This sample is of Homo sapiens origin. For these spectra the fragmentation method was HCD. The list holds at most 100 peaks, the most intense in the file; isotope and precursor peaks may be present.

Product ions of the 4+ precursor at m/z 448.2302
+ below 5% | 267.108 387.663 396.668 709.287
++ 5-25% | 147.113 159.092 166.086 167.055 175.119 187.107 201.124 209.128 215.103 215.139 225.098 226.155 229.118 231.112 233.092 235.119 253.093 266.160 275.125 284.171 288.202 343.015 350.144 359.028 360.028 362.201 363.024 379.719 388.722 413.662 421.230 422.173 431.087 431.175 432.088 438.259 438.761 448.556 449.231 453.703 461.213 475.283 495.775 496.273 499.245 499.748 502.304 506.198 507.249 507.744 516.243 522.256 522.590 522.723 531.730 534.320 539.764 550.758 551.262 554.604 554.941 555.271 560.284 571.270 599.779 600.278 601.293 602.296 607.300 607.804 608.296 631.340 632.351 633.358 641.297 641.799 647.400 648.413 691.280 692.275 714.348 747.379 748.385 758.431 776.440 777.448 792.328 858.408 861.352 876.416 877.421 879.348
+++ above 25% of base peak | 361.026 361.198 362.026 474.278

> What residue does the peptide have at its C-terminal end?
Arginine [R].

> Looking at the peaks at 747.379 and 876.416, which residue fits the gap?
It works out to 129.037, which fits glutamate (E) (residue mass 129.043).

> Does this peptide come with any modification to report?
No, none to report.

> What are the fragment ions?
175.119 y(1)+; 361.198 y(2)+; 474.278 y(3)+; 632.351 y(5)+; 747.379 y(6)+; 876.416 y(7)+; 507.249 y(8)++; 550.758 y(9)++; 607.300 y(10)++; 714.348 y(12)++; 522.256 y(13)+++; 554.604 y(14)+++; 226.155 b(2)+; 608.296 b(11)++; 858.408 y(7)-H2O+; 209.128 b(2)-NH3+; 461.213 b(4)-NH3+; 231.112 b(4)-NH3++; 560.284 b(5)-NH3+; 571.270 b(10)-NH3++; 599.779 b(11)-NH3++; 350.144 int(PHD); 159.092 immonium W; 362.201 y(2)+ M+1; 475.283 y(3)+ M+1; 522.590 y(13)+++ M+1; 551.262 y(9)++ M+1; 554.941 y(14)+++ M+1; 555.271 y(14)+++ M+2; 600.278 b(11)-NH3++ M+1; 607.804 y(10)++ M+1; 633.358 y(5)+ M+1; 748.385 y(6)+ M+1; 877.421 y(7)+ M+1

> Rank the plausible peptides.
KPHDVISHEDGTLWR (0.99)

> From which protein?
Nucleoporin NUP188 (NUP188, Q5SRE5), residues 481 to 495.